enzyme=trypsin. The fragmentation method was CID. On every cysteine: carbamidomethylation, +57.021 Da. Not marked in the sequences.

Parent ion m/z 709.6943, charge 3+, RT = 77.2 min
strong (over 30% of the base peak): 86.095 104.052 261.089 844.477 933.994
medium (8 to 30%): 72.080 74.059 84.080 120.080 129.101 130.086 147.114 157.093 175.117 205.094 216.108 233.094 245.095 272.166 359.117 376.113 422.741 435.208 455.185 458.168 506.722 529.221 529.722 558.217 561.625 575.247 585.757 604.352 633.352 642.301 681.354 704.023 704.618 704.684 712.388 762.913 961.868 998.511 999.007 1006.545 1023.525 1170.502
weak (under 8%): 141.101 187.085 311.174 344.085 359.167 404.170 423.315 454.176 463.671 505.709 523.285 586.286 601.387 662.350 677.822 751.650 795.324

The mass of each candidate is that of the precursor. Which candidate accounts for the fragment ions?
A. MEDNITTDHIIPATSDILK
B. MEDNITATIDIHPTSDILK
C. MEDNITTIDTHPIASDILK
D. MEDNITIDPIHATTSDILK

(A)
How many b and y ions match? 15 for A, 9 for B, 8 for C and 8 for D.

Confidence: very high
Fragment annotation: 74.059: y1^2+ | 84.080: immonium K-NH3 | 86.095: immonium L/I | 104.052: immonium M | 129.101: y1-H2O | 130.086: y1-NH3 | 147.114: y1 | 233.094: a2 | 261.089: b2 | 359.117: internal EDN | 376.113: b3 | 422.741: y8^2+ | 455.185: internal TTDH | 529.221: b9^2+ | 529.722: b9^2+ isotope | 585.757: b10^2+ | 604.352: y11^2+ | 642.301: b11^2+ | 704.023: p-NH3^3+ | 712.388: y13^2+ | 762.913: y14^2+ | 844.477: y8 | 933.994: y17^2+ | 998.511: y18^2+ | 999.007: y18^2+ isotope | 1170.502: b10